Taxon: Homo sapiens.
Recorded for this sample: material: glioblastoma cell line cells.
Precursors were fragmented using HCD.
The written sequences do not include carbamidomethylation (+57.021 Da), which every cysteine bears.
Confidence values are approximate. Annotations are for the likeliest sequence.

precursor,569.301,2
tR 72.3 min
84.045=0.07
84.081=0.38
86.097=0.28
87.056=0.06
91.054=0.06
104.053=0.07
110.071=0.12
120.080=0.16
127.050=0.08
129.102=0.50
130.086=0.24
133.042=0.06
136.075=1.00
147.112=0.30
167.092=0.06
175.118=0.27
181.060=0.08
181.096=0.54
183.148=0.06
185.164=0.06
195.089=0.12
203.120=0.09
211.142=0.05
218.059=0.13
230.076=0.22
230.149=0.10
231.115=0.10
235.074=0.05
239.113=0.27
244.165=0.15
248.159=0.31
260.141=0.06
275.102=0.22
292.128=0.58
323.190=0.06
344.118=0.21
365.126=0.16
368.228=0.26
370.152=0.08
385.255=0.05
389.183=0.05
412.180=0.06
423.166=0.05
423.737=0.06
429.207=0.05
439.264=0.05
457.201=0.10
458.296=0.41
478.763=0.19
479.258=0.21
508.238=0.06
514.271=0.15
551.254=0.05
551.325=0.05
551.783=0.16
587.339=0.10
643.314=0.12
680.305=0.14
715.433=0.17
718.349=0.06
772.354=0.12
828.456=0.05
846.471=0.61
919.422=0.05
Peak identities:
- y1 +K, 147.11
- y2 +T, 248.16
- y4 +PI, 458.30
- y5 +E, 587.34
- y6 +K, 715.43
- y7 +M, 846.47
- y7^2+, 423.74
- b2 +YQ, 292.13
- b3 +M, 423.17
- b5 +KE, 680.31
- b6^2+ +P, 389.18
- y1-H2O, 129.10
- y1-NH3, 130.09
- y2-H2O, 230.15
- y7-H2O, 828.46
- y8-H2O^2+, 478.76
- y8-NH3^2+, 479.26
- b2-NH3, 275.10
- int PI-CO, 183.15
- int PI, 211.14
- int MK, 260.14
- imm(E-H2O), 84.05
- imm(K-NH3), 84.08
- imm(L/I), 86.10
- imm(M), 104.05
- imm(Y), 136.08
Ranking:
* YQMKEPITK (prob. 0.99)
Molecular formula: C51H84N12O15S
Monoisotopic mass: 1136.5900 Da
Matched intensity: 58%